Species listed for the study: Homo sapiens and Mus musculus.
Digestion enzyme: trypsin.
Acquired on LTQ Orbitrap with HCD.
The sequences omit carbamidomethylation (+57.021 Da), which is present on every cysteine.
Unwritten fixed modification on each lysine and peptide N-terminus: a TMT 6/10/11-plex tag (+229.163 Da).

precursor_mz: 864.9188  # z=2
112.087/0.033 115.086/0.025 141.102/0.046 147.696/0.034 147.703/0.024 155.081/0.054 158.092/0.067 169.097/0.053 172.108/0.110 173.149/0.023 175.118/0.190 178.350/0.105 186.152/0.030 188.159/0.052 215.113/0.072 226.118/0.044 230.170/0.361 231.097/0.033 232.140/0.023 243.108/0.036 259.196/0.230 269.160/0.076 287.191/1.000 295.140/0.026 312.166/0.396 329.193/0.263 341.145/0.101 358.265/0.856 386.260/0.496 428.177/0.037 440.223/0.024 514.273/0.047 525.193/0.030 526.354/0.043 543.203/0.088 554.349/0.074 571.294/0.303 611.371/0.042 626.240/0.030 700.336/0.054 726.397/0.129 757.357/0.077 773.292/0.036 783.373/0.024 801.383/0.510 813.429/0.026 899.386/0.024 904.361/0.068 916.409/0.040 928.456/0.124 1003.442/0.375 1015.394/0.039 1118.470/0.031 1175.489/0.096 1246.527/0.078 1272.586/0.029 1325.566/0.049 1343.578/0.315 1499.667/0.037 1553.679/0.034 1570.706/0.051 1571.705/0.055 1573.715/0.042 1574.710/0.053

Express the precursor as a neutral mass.
From (m/z − 1.00728) × 2 we get 1727.823 Da.

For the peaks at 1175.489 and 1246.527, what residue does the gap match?
A difference of 71.038 is observed; it matches alanine (A), residue mass 71.037.

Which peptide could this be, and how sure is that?
GVPAGN[+0.9840]SDTEGGQPGR [99%]

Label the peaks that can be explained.
- y1 +R, 175.118
- y2 +G, 232.140
- y3 +P, 329.193
- y5 +GQ, 514.273
- y6 +G, 571.294
- y7 +E, 700.336
- y8 +T, 801.383
- y9 +D, 916.409
- y10 +S, 1003.442
- y11 +N[+0.9840], 1118.470
- y12 +G, 1175.489
- y13 +A, 1246.527
- y14 +P, 1343.578
- b1 +G, 287.191
- b2 +V, 386.260
- b4 +PA, 554.349
- b5 +G, 611.371
- b6 +N[+0.9840], 726.397
- b7 +S, 813.429
- b8 +D, 928.456
- b12, 1272.586
- y1-NH3, 158.092
- y2-NH3, 215.113
- y3-NH3, 312.166
- y4-NH3, 440.223
- y8-H2O, 783.373
- y9-NH3, 899.386
- y14-H2O, 1325.566
- a1, 259.196
- a2, 358.265
- a4, 526.354
- int(PA-CO), 141.102
- int(PG), 155.081
- int(PA), 169.097
- int(QP), 226.118
- int(TE), 231.097
- int(GGQ), 243.108
- int(PAGN[+0.9840]), 341.145
- int(PAGN[+0.9840]S), 428.177
- int(PAGN[+0.9840]SD), 543.203
- Imm-R-NH3, 112.087
- tag ion, 230.170

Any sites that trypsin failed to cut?
None present.